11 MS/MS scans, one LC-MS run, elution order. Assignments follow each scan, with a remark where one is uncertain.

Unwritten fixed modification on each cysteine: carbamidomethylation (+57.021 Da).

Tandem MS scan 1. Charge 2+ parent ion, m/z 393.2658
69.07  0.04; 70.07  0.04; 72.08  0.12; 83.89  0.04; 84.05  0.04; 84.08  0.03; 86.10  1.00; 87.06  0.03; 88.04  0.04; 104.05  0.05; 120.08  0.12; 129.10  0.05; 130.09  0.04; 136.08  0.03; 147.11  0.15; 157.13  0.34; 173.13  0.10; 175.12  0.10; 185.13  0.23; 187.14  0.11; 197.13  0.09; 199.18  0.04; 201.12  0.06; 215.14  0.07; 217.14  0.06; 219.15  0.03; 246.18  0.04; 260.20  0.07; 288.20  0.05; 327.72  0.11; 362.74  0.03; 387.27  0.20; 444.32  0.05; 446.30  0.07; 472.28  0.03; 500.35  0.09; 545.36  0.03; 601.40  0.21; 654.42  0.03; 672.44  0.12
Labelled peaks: V immonium at 72.08, L/I immonium at 86.10, a2 at 157.13, y1 at 175.12, b2 at 185.13, TI-CO internal at 187.14, TI-H2O internal at 197.13, TI internal at 215.14, y2 at 288.20, y6-H2O^2 at 327.72, y3 at 387.27, y4 at 500.35, y5 at 601.40, y6-H2O at 654.42, y6 at 672.44
Possible sequences: {"IATIVIR": "fairly high, 95%"}

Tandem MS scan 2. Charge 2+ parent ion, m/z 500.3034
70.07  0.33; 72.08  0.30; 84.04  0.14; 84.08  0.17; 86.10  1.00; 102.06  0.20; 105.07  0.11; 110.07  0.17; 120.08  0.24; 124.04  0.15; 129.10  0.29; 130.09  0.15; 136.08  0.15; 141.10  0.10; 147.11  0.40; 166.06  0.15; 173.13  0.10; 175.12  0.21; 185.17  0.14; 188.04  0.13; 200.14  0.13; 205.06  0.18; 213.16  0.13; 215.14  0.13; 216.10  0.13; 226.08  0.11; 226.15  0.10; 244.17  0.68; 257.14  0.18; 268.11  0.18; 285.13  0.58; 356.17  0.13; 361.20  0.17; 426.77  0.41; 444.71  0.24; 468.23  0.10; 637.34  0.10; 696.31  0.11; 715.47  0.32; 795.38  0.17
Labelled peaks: K-NH3 immonium at 84.08, L/I immonium at 86.10, H immonium at 110.07, F immonium at 120.08, y1-H2O at 129.10, y1-NH3 at 130.09, y1 at 147.11, a2 at 257.14, b2 at 285.13, b3 at 356.17, y8^2 at 426.77, y7 at 715.47
Possible sequences: {"FHAISIALK": "medium, 75%"}

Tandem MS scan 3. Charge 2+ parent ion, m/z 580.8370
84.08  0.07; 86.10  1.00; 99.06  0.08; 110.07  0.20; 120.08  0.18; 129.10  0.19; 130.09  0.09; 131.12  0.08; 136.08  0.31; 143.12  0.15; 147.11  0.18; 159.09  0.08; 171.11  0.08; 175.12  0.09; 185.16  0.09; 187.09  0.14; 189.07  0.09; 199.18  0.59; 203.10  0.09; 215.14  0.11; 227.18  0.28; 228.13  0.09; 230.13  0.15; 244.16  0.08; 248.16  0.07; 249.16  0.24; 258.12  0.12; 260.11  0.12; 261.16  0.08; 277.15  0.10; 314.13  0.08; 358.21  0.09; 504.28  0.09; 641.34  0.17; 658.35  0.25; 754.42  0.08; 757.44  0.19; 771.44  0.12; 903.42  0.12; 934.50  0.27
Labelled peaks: K-NH3 immonium at 84.08, L/I immonium at 86.10, y1-H2O at 129.10, y1-NH3 at 130.09, Y immonium at 136.08, y1 at 147.11, a2 at 199.18, b2 at 227.18, y2 at 244.16, IY-CO internal at 249.16, IY internal at 277.15, y3 at 358.21, y6 at 658.35, y7 at 771.44, y8 at 934.50
Possible sequences: {"LIYISNVNPK": "fairly high, 95%"}

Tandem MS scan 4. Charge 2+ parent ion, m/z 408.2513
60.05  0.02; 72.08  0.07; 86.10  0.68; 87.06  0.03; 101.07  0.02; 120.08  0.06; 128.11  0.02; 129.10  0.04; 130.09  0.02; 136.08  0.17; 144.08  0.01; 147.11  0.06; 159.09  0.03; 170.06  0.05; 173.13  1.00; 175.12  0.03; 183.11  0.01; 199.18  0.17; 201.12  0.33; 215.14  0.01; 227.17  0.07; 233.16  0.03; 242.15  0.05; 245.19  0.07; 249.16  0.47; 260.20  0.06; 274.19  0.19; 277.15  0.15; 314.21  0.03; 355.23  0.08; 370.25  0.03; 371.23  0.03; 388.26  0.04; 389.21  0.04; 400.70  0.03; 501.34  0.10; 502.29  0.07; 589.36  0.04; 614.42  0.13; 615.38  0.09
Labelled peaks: a1 at 60.05, V immonium at 72.08, L/I immonium at 86.10, a2 at 173.13, y1 at 175.12, b2-H2O at 183.11, LI-CO internal at 199.18, b2 at 201.12, LI internal at 227.17, y2 at 274.19, b3 at 314.21, y3 at 389.21, y5 at 615.38
Possible sequences: {"SLILDVR": "low, 55%", "SLVQQLK": "very low, 15%"}

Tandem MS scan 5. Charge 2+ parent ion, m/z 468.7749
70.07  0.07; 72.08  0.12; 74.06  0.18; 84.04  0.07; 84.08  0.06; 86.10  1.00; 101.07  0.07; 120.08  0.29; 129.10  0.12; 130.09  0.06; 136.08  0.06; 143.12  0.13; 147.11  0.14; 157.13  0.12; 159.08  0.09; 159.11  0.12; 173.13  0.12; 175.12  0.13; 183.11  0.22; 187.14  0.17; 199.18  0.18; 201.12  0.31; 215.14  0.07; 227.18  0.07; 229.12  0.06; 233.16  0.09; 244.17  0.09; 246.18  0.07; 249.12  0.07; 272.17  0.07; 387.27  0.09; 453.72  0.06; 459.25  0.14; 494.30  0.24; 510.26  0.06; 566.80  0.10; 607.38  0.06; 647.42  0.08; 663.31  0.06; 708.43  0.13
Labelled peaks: V immonium at 72.08, T immonium at 74.06, E-H2O immonium at 84.04, K-NH3 immonium at 84.08, L/I immonium at 86.10, F immonium at 120.08, y1-H2O at 129.10, y1-NH3 at 130.09, y1 at 147.11, TI-CO internal at 187.14, a2 at 201.12, TI internal at 215.14, b2 at 229.12, y2 at 246.18, TF internal at 249.12, y4 at 494.30, y5 at 607.38, y6 at 708.43
Possible sequences: {"EVTITFVK": "fairly high, 90%"}

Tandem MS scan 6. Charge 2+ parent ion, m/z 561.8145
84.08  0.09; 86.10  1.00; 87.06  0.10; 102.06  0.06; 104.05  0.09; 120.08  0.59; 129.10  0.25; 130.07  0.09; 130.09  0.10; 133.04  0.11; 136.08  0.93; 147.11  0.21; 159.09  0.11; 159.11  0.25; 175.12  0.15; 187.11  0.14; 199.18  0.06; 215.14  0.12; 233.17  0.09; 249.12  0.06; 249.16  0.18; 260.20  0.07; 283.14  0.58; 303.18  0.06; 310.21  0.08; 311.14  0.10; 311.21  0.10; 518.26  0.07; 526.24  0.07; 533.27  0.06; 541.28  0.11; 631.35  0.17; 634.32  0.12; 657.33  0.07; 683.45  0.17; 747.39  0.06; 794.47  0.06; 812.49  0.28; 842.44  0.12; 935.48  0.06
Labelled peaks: K-NH3 immonium at 84.08, L/I immonium at 86.10, E immonium at 102.06, F immonium at 120.08, y1-H2O at 129.10, y1-NH3 at 130.09, Y immonium at 136.08, y1 at 147.11, y2 at 260.20, a2 at 283.14, PLV internal at 310.21, b2 at 311.14, y7 at 683.45, y8-H2O at 794.47, y8 at 812.49
Possible sequences: {"YFEGGPLVLK": "medium, 80%"}

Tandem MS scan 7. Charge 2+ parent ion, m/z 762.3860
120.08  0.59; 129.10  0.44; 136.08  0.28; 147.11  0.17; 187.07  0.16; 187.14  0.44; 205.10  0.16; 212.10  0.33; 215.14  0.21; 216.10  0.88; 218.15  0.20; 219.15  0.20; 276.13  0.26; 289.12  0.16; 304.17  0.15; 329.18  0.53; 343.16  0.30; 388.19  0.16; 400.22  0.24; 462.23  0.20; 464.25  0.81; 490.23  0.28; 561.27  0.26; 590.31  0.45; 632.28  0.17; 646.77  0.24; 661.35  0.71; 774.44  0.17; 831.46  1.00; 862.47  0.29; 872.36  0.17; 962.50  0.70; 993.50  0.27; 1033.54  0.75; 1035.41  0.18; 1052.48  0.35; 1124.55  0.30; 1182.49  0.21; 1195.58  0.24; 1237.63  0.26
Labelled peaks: y1-H2O at 129.10, Y immonium at 136.08, y1 at 147.11, b2 at 216.10, b3 at 329.18, b4 at 400.22, y4 at 464.25, y8 at 862.47, y9 at 993.50, y10 at 1124.55, y11 at 1195.58
Possible sequences: {"TNLAMMTPSLPGYK": "high, 98%"}

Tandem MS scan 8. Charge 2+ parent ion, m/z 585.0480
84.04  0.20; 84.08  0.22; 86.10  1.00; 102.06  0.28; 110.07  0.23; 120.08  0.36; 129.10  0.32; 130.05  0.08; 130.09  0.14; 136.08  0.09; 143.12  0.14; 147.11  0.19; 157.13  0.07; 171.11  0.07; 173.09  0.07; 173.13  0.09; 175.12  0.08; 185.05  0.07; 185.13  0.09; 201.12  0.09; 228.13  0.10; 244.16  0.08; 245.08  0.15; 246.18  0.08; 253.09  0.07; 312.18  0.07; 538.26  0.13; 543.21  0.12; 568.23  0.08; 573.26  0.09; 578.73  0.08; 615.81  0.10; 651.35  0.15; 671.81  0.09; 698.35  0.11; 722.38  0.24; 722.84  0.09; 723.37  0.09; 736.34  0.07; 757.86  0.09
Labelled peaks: nothing assigned
Possible sequences: no peptide assigned

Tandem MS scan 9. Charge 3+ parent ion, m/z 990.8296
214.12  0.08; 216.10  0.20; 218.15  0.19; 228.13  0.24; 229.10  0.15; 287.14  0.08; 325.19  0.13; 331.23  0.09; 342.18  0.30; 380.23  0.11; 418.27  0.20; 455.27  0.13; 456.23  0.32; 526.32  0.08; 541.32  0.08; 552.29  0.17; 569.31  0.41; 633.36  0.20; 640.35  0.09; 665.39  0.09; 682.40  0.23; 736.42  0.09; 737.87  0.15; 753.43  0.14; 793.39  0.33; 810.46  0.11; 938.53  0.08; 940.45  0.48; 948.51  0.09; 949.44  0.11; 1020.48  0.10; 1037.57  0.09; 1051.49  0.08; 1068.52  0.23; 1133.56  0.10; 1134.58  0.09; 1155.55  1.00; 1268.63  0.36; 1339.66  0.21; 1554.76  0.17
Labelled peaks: nothing assigned
Possible sequences: no reliable match

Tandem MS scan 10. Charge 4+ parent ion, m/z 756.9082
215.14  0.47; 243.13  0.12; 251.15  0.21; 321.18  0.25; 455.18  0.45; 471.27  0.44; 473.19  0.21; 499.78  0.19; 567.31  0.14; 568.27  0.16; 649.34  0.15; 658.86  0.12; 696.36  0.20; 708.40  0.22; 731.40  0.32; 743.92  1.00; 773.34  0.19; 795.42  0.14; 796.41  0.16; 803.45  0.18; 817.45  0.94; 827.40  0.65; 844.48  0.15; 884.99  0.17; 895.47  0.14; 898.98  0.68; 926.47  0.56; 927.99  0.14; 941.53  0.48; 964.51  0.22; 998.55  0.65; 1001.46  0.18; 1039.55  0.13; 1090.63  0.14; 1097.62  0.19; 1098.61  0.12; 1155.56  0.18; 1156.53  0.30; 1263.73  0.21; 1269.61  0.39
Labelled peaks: nothing assigned
Possible sequences: unknown

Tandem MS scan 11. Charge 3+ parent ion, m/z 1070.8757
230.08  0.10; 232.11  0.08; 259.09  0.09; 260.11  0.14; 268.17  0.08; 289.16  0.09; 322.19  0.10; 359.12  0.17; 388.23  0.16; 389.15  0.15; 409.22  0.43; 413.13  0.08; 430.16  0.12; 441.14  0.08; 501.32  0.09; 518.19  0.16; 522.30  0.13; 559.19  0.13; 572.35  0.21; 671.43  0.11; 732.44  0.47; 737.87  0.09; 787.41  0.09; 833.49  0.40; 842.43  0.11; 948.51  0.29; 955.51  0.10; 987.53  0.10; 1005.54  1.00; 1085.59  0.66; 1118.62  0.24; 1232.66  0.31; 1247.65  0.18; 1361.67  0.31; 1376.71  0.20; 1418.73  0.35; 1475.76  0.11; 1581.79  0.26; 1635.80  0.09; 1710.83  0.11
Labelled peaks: nothing assigned
Possible sequences: unknown
Seems to contain ions of: LTAPTTQELGYADIVCVEELGDTPIISFR [z=3] - y2 at 322.19, y3 at 409.22, y4 at 522.30, y6 at 732.44, y7 at 833.49, b8 at 842.43, y8 at 948.51, b9 at 955.51, y9 at 1005.54, y10 at 1118.62, y11 at 1247.65, y12 at 1376.71, y14 at 1635.80

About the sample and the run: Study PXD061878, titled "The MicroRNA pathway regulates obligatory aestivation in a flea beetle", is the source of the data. The sample analysed here came from Psylliodes chrysocephalus. Experimental condition: material: whole body, adult females (pool of 4). The protease used was trypsin. Acquired on Q Exactive with HCD.